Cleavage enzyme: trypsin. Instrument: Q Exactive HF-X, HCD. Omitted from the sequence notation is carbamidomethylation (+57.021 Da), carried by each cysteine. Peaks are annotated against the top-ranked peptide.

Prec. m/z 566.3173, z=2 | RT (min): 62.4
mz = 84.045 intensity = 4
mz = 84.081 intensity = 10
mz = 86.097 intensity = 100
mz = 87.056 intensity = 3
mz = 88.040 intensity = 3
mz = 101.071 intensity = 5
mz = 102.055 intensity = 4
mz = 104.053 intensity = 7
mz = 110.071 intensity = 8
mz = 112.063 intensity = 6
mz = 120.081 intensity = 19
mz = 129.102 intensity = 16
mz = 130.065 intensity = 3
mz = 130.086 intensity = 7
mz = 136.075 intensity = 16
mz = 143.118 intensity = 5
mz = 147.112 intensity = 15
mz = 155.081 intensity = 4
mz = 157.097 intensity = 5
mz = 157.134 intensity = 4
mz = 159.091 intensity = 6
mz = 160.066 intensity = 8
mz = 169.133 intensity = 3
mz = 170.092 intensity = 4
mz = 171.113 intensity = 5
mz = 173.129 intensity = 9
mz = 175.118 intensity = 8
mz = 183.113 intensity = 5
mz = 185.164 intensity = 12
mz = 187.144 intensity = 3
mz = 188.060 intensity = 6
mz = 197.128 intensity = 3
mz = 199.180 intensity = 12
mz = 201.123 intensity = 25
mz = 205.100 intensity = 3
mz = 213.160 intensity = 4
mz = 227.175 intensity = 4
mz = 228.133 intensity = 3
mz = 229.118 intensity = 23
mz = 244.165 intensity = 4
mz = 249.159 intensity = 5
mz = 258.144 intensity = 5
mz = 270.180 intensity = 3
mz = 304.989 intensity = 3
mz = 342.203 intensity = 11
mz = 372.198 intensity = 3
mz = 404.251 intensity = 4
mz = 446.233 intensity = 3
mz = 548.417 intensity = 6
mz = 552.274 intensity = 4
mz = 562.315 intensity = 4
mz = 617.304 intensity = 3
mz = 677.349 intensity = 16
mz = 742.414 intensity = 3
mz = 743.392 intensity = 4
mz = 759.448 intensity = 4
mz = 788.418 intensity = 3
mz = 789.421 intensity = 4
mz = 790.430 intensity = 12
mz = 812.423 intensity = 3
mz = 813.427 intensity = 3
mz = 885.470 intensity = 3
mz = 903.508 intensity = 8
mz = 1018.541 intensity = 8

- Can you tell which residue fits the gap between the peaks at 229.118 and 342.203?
  The residue mass of leucine or isoleucine (L/I) is 113.084, which matches the gap of 113.085.

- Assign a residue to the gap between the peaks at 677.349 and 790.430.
  Measured gap 113.081 versus residue mass 113.084: a match to leucine or isoleucine (L/I).

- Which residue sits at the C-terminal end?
  Lysine [K].

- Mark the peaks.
  imm K-NH3 at 84.081, imm L/I at 86.097, imm D at 88.040, y1-H2O at 129.102, y1-NH3 at 130.086, internal AV-CO at 143.118, y1 at 147.112, internal AV at 171.113, internal LL-CO at 199.180, a2 at 201.123, internal LL at 227.175, b2 at 229.118, internal SAV at 258.144, b3 at 342.203, y4 at 404.251, y6 at 562.315, y7 at 677.349, y8 at 790.430, y9 at 903.508, y10 at 1018.541

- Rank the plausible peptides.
  IDLLDSASAVK
Match confidence: 0.99

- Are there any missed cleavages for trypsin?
  None.